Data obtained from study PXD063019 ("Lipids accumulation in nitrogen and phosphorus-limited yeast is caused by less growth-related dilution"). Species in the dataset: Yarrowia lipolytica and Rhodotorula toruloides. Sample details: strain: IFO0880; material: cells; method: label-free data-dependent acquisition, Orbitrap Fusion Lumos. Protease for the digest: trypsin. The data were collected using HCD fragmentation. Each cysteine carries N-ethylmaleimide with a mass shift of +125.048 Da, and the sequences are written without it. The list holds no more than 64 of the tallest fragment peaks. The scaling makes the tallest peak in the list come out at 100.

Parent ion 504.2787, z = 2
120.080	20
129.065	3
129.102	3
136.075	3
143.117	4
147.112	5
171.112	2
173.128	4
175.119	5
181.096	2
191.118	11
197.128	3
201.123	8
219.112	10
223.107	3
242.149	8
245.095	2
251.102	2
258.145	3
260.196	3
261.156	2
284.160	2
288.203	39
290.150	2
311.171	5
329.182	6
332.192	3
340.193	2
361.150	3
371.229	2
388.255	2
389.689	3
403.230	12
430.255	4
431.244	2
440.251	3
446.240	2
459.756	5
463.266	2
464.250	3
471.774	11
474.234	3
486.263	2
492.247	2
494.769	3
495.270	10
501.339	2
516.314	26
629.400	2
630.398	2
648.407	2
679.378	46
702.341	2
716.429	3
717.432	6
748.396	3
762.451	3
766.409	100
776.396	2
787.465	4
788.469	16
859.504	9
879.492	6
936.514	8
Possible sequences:
  AGLSYIDIR (very strong, 99%)
Mods: none
Mass error: -1.9 ppm
Explained intensity: 68%
Cleavages seen: 8 of 8
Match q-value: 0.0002
Precursor neutral mass: 1006.543 Da
Order taken from the database: none
Peaks accounted for: 766.409 is y6 | 679.378 is y5 | 288.203 is y2 | 516.314 is y4 | 403.230 is y3 | 495.270 is parent-H2O++ | 242.149 is b3 | 201.123 is int LS | 936.514 is y8 | 879.492 is y7 | 329.182 is b4 | 459.756 is y8-H2O++ | 311.171 is b4-H2O | 175.119 is y1 | 173.128 is int LS-CO | 143.117 is int GL-CO | 223.107 is int SY-CO | 748.396 is y6-H2O | 440.251 is y7++ | 129.065 is b2 | 258.145 is int GLS | 136.075 is immonium Y | 474.234 is b5-H2O | 464.250 is a5 | 431.244 is y7-H2O++ | 251.102 is int SY | 492.247 is b5 | 340.193 is y5++ | 702.341 is b7-H2O | 171.112 is int GL